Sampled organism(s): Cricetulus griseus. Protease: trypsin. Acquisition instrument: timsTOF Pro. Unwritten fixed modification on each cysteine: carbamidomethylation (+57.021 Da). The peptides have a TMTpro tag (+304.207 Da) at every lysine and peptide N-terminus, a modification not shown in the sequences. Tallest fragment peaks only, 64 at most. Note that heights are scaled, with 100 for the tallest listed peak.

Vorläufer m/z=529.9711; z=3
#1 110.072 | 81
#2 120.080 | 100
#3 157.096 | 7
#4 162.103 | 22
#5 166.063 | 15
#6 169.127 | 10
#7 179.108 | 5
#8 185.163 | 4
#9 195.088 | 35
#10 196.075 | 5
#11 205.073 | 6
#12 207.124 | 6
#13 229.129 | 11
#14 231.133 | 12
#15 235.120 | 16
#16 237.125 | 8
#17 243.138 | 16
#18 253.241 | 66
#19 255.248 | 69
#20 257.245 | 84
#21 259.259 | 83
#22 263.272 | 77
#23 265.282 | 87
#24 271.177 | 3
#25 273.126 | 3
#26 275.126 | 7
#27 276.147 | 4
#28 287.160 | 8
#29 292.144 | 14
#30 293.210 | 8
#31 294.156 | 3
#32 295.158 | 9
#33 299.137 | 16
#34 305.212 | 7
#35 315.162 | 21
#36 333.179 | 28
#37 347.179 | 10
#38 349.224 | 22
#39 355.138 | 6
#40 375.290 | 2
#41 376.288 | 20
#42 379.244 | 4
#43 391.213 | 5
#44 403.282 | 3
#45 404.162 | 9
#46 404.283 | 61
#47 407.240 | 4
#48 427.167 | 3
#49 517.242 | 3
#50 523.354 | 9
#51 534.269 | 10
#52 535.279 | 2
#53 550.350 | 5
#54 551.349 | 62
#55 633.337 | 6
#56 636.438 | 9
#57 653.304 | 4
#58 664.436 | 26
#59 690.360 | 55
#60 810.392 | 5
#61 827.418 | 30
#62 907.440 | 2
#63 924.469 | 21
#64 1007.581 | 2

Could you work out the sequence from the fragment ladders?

The neutral mass calculated from the precursor m/z 529.9711 and charge 3+ is 1586.891 Da.

The y ladder begins at 19.018 (water plus a proton) and is read from the C-terminus:
y? 534.269: +515.251 = a gap of unknown composition
y? 633.337: +99.068 = V
y? 690.360: +57.023 = G
y? 827.418: +137.058 = H
y? 924.469: +97.051 = P
Last y ion to MH+: 663.43 = a gap of unknown composition

b ladder as read from the N-terminus, with a proton (1.007) as the base:
b1 404.283: +403.276 = V with the terminal +304.21
b2 551.349: +147.066 = F
b3 664.436: +113.087 = L/I

So far the sequence reads VFLPHGV(515.251 Da), with masses in place of the unread parts. Each L may be isoleucine.

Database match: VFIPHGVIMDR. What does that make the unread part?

The gap of 515.251 is IMDR, calculated 515.253.
Peptide mass: 1586.893 Da (calculated).

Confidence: 99%
Ions assigned:
110.07 imm. H
120.08 imm. F
294.16 internal-HGV
305.21 intact tag
376.29 a(1)
404.16 y(3)-NH3
404.28 b(1)
407.24 internal-HGVI
517.24 y(4)-NH3
523.35 a(2)
534.27 y(4)
551.35 b(2)
633.34 y(5)
636.44 a(3)
664.44 b(3)
690.36 y(6)
810.39 y(7)-NH3
827.42 y(7)
907.44 y(8)-NH3
924.47 y(8)